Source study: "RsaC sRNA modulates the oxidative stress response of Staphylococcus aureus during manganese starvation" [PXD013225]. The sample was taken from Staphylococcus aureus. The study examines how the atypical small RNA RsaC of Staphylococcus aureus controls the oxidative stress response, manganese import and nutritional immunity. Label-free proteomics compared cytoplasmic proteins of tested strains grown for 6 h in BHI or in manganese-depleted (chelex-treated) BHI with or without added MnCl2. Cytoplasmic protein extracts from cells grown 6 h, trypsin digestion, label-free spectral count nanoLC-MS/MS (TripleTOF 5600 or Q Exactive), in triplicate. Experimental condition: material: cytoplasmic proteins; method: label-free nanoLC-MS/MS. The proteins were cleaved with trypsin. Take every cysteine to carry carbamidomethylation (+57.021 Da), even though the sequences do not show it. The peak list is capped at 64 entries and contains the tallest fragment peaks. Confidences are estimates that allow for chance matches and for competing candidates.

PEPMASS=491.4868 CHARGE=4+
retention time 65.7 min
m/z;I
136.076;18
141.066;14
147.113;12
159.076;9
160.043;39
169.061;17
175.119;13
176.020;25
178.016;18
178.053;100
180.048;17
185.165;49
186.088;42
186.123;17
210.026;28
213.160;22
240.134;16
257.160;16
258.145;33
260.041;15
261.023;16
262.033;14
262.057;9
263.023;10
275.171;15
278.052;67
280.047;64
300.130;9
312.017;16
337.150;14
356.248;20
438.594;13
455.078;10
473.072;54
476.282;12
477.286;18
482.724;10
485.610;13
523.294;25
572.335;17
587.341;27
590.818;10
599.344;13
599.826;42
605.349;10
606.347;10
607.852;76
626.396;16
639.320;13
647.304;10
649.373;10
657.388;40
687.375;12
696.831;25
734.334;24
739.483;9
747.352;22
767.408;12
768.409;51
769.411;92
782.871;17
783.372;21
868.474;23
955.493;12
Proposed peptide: ANNVATDANHSYTSRVDK (prob. 0.90)
Modifications: none
Monoisotopic mass: 1961.9191 Da
Share of listed intensity explained: 14%
Backbone bonds with an ion: 8 of 17
Source protein: UPF0478 protein SAV1739 (SAV1739, Q99TC5)
Residues: 146-163
Measured neutral mass: 1961.918 Da
Order not shown by the fragments: A1-N2, A8-H10, S11-D17
Fragment matches:
m/z 136.08: imm. Y
m/z 147.11: y1
m/z 169.06: b2-NH3
m/z 186.09: b2
m/z 300.13: b3
m/z 639.32: y11 2+
m/z 687.38: y6-H2O
m/z 696.83: y12 2+
m/z 747.35: y13 2+
m/z 782.87: y14 2+
m/z 783.37: y14 2+ isotope
m/z 955.49: y8